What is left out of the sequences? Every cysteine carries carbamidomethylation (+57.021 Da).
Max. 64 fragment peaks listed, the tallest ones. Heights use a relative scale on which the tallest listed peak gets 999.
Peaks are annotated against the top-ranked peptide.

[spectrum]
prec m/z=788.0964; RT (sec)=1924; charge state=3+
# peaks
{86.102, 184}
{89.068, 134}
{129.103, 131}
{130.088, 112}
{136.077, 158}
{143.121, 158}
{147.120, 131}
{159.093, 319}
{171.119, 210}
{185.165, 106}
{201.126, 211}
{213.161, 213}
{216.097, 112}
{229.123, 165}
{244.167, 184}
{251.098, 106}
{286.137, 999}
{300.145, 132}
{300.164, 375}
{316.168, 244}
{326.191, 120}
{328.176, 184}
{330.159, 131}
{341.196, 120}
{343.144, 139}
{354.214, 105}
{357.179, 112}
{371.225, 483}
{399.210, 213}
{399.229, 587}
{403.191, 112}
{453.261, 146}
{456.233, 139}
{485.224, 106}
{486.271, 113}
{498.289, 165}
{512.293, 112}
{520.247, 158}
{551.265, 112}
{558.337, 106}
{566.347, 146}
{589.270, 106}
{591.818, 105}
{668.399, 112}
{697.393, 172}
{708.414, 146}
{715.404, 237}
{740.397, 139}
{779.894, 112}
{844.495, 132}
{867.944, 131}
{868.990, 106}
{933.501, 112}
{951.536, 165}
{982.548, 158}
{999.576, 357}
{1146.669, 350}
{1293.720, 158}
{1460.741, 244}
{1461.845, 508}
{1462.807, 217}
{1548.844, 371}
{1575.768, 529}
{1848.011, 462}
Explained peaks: none made
Top candidate: unknown
Neutral mass: 2361.267 Da

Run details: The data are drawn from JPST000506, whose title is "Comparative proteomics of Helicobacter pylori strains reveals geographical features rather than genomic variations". Sample conditions: organism: Helicobacter pylori. The digesting enzyme was trypsin.